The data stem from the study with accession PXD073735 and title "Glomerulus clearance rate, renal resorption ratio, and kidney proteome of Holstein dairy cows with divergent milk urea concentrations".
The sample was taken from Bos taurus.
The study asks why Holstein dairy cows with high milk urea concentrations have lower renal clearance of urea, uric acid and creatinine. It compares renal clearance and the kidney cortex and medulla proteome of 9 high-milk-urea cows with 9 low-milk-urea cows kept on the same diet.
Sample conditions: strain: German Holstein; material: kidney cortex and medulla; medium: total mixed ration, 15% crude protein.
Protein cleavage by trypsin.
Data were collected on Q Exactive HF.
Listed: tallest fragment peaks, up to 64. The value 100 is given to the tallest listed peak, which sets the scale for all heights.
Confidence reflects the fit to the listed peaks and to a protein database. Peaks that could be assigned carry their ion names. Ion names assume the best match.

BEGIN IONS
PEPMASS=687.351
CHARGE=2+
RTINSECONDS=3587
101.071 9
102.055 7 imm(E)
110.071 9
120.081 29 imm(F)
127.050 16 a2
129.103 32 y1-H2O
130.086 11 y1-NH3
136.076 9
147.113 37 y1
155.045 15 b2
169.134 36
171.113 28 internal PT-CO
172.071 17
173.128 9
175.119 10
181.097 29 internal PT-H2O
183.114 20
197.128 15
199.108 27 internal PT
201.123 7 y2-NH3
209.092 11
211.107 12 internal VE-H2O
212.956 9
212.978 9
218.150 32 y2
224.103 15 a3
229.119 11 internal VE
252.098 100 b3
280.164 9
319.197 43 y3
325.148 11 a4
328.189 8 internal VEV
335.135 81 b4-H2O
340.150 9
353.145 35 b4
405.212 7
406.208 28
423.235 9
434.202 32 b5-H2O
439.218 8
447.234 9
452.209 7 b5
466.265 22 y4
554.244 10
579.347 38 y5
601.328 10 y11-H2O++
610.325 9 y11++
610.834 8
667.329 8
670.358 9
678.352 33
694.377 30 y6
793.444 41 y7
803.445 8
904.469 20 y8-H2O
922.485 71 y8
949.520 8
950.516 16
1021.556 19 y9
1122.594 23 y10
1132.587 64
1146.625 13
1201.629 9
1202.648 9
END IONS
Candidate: GN[Ammonia-loss]PTVEVDLFTAK (more likely than not, 70%)
Neutral mass: 1372.687 Da